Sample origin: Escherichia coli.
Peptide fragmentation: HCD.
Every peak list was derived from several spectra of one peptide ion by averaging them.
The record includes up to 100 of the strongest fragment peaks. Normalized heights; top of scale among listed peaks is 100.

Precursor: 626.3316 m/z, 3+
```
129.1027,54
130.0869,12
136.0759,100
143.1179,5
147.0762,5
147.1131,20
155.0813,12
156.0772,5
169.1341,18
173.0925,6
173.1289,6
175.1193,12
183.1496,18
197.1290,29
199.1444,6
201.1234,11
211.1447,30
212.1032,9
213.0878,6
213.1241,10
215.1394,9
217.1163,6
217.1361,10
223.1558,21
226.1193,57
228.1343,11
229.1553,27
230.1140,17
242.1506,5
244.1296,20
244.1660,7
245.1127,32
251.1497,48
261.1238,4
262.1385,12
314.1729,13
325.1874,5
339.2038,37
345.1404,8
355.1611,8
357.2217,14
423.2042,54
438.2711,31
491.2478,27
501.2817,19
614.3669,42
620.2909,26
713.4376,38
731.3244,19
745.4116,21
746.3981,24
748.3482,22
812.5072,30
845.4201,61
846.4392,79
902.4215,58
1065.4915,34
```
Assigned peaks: 147.11 y1 | 262.14 y2 | 491.25 y4 | 620.29 y5 | 748.35 y6 | 423.20 y7++ | 902.42 y8 | 1065.49 y9 | 501.28 b4 | 251.15 b4++ | 614.37 b5 | 713.44 b6 | 357.22 b6++ | 812.51 b7 | 129.10 y1-H2O | 130.09 y1-NH3 | 244.13 y2-H2O | 245.11 y2-NH3 | 731.32 y6-NH3 | 155.08 internal GP | 199.14 internal VV | 212.10 internal TQ-H2O | 226.12 internal PQ | 230.11 internal TQ | 242.15 internal QI | 339.20 internal PQI | 345.14 internal TQD | 355.16 internal PQE | 438.27 internal PQIV | 136.08 Imm-Y
Match: KFPQIVVYGPQETQDK (confidence 0.99)
Calculated mass: 1875.9731 Da; Backbone bonds with an ion: 11 of 15; Protein match: Hydroxyacylglutathione hydrolase GloB (gloB, P0AC84)